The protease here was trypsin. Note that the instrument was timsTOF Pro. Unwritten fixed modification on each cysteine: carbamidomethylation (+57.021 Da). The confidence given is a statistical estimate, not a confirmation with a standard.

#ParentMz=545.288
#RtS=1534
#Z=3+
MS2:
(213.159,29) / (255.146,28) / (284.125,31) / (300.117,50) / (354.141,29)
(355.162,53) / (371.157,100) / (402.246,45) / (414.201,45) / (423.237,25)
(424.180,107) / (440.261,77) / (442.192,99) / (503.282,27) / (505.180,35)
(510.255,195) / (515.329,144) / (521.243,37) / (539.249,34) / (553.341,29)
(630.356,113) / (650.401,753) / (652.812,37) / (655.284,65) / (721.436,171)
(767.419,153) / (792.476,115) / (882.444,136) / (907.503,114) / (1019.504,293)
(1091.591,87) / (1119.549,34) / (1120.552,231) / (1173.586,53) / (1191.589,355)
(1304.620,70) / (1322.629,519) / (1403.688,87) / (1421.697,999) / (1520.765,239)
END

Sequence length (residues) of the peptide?
Peptide length = 14 residues.

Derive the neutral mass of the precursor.
Using (m/z − 1.00728) × 3, the mass is 1632.842 Da.

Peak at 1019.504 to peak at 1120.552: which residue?
The residue matching the gap of 101.048 is threonine (T), residue mass 101.048.

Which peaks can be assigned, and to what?
y3 +VQR 402.246, y4 +L 515.329, y5 +D 630.356, y6 +H 767.419, y7 +D 882.444, y8 +H 1019.504, y8++ 510.255, y9 +T 1120.552, y10 +A 1191.589, y11 +M 1322.629, y12 +V 1421.697, y13 +V 1520.765, b2 +IV 213.159, y10-H2O 1173.586, y11-H2O 1304.620, y11-H2O++ 652.812, y12-H2O 1403.688, internal-THD 354.141, internal-HDHD 505.180

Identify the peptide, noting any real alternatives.
IVVMATHDHDLVQR
Assignment confidence: 99%

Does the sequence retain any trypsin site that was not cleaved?
No, none.